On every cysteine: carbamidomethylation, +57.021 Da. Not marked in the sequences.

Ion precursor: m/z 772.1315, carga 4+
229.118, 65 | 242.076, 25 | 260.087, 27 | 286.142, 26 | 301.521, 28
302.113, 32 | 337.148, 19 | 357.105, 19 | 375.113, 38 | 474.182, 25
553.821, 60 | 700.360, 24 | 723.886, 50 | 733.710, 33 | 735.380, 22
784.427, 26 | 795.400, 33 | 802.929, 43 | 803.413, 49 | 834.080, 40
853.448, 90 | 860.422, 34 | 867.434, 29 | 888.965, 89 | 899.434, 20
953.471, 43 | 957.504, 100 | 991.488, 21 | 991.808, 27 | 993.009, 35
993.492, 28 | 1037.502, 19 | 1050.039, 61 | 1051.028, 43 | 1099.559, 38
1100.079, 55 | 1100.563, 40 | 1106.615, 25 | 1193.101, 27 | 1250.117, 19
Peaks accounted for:
- b2, 229.118
- internal-DGS-H2O, 242.076
- internal-DGS, 260.087
- b3, 286.142
- internal-DW, 302.113
- internal-DGSD, 375.113
- y9^2, 553.821
- y20^3, 700.360
- y13^2, 723.886
- y22^3, 795.400
- y15^2, 802.929
- y16^2, 853.448
- y17^2, 888.965
- y18^2, 957.504
- y28^3, 991.488
- y19^2, 993.009
- y20^2, 1050.039
- y21^2, 1099.559
- y9, 1106.615
- y23^2, 1250.117
Ranked matches: {"IDGSDVDWVNAHATGTPAGDLAEFTTLRR": "99%"}
Chemical formula: C133H205N39O46
Monoisotopic mass: 3084.4901 Da
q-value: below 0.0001
Measured neutral mass: 3084.497 Da
Order not shown by the fragments: S4-V6, G15-T16, P17-D20, L21-R29

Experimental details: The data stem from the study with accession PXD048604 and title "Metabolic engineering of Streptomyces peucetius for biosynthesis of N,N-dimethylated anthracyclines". The biological material was derived from Streptomyces peucetius subsp. caesius. The proteins were cleaved with trypsin. Instrument and fragmentation method: Q Exactive HF, HCD.